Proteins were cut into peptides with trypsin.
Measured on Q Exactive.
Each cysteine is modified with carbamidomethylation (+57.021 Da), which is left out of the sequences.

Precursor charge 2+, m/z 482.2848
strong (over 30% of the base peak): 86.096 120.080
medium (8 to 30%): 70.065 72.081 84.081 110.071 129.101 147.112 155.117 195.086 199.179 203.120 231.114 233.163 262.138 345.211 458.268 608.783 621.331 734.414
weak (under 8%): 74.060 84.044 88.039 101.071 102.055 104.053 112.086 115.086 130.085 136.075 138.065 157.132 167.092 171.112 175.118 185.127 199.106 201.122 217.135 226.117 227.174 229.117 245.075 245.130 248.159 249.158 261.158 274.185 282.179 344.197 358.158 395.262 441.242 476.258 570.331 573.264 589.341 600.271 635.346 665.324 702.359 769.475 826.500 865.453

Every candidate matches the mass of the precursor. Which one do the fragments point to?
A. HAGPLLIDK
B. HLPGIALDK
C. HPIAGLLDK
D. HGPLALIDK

D - HGPLALIDK. Matches among the b and y ions: 5 for A, 5 for B, 5 for C and 7 for D.

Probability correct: 99%
Fragment matches: 86.10 is Imm-L/I; 110.07 is Imm-H; 70.07 is Imm-P; 147.11 is y1; 129.10 is y1-H2O; 84.08 is Imm-K-NH3; 195.09 is b2; 262.14 is y2; 130.09 is y1-NH3; 589.34 is b6; 476.26 is b5; 167.09 is a2; 826.50 is y8; 769.48 is y7; 88.04 is Imm-D; 282.18 is int(PLA); 395.26 is int(PLAL)